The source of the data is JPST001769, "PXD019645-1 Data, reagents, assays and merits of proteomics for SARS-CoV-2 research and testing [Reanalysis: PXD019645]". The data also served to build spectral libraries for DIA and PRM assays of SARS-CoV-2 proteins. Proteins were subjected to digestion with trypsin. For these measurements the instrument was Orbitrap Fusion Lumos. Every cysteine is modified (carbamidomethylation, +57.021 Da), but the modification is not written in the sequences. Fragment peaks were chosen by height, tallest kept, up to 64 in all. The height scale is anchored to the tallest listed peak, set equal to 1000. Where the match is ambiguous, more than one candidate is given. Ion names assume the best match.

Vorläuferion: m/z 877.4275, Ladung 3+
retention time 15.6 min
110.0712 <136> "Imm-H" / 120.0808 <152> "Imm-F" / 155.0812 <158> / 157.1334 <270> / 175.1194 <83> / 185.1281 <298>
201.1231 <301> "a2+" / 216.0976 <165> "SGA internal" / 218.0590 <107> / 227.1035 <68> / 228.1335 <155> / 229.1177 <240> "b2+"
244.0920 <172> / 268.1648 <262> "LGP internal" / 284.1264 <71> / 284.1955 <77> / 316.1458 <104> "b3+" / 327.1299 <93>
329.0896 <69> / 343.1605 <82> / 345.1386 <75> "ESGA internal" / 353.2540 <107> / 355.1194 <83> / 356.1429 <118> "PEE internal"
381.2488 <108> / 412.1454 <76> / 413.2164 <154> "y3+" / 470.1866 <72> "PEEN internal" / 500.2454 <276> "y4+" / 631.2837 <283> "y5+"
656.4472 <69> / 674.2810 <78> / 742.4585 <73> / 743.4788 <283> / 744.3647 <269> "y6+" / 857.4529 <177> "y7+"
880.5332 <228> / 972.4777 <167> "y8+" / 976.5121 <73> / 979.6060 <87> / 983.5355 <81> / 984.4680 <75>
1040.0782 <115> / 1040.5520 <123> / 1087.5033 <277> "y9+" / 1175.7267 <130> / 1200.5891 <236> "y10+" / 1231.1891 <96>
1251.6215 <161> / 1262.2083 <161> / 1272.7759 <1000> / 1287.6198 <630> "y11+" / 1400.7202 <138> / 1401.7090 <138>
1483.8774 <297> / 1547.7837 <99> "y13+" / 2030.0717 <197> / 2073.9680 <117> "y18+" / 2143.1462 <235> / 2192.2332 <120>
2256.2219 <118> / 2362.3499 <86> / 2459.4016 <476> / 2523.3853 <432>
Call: VESGALGPEENFLSLDDILMSHEK, 99%
Chemical formula: C114H180N28O41S
Share of listed intensity explained: 38%
Bond coverage: 13 of 23
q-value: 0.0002
Measured neutral mass: 2629.261 Da
Probable second peptide in the scan: AIVQDQGCLPGLILFM[Oxidation]DHPNPPVVHSALLALR (4+, m/z 877.72): 175.12 is y1+ | 185.13 is b2+ | 284.20 is b3+ | 656.45 is y6+ | 743.48 is y7+ | 880.53 is y8+ | 979.61 is y9+ | 1175.73 is y11+ | 1272.78 is y12+ | 1483.88 is y14+ | 2143.15 is y19+ | 2256.22 is y20+ | 2523.39 is y23+